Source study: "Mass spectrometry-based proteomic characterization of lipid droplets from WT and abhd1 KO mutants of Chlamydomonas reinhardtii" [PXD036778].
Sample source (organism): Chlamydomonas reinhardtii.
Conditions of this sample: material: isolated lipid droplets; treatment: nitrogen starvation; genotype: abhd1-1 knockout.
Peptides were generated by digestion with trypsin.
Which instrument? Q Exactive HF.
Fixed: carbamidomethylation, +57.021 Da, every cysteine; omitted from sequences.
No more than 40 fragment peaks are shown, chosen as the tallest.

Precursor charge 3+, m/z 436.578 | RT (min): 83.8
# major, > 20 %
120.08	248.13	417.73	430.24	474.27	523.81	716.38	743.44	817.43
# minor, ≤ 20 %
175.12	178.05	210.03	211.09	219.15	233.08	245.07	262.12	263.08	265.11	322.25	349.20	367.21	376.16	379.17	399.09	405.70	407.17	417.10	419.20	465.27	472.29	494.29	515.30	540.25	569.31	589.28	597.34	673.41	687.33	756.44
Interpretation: GGFVLTFRPASR - 99%
Mods: none
Formula: C60H94N18O15
Bonds covered: 6 of 11
Taxon: Chlamydomonas reinhardtii
Identified fragments: 175.12 y(1), 430.24 y(4), 367.21 y(6)++, 417.73 y(7)++, 523.81 y(9)++, 597.34 y(10)++, 262.12 b(3), 474.27 b(5), 569.31 y(5)-NH3, 716.38 y(6)-NH3, 817.43 y(7)-NH3, 465.27 y(8)-H2O++, 120.08 imm. F